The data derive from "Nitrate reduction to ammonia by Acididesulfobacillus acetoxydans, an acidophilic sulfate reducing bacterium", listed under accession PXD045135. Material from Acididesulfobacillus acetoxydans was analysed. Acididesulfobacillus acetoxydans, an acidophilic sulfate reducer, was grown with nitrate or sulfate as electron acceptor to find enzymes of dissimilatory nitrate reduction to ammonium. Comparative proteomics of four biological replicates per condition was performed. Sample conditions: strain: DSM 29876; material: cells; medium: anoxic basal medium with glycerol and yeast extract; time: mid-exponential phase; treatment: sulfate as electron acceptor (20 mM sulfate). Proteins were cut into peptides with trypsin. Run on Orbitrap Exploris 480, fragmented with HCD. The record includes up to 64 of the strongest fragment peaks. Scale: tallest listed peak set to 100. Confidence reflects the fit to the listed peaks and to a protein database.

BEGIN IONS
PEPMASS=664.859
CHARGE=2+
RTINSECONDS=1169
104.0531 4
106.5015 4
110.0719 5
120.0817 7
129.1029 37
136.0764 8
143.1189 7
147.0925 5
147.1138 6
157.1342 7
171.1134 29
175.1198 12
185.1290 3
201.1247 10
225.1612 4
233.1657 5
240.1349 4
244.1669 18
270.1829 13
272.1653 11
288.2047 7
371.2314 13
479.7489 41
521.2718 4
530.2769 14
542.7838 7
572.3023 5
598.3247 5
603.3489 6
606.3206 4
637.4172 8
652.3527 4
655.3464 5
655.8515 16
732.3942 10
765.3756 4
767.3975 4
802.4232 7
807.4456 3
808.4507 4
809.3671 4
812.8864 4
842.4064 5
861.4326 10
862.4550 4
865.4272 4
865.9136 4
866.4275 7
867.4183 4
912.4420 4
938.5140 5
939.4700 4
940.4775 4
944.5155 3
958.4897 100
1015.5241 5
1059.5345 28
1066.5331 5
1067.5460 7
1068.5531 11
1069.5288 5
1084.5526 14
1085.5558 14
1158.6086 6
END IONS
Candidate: VAVTPEESVEIR, firm, 99%
Modified residues: none
Monoisotopic mass: 1327.6983 Da
Explained intensity: 53%
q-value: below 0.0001
Protein match: Stage 0 sporulation protein A homolog (DEACI_0177, A0A8S0XCW3)
Observed mass: 1327.703 Da
Stretches of unproven order: V1-A2, S8-E10
Fragment assignments:
| m/z | ion |
|---|---|
| 175.1198 | y1 |
| 288.2047 | y2 |
| 603.3489 | y5 |
| 732.3942 | y6 |
| 861.4326 | y7 |
| 958.4897 | y8 |
| 479.7489 | y8(2+) |
| 1059.5345 | y9 |
| 530.2769 | y9(2+) |
| 1158.6086 | y10 |
| 171.1134 | b2 |
| 270.1829 | b3 |
| 371.2314 | b4 |
| 940.4775 | y8-H2O |
| 521.2718 | y9-H2O(2+) |
| 606.3206 | y11-H2O(2+) |
| 143.1189 | a2 |
| 655.8515 | parent-H2O(2+) |
| 201.1247 | int(VT) |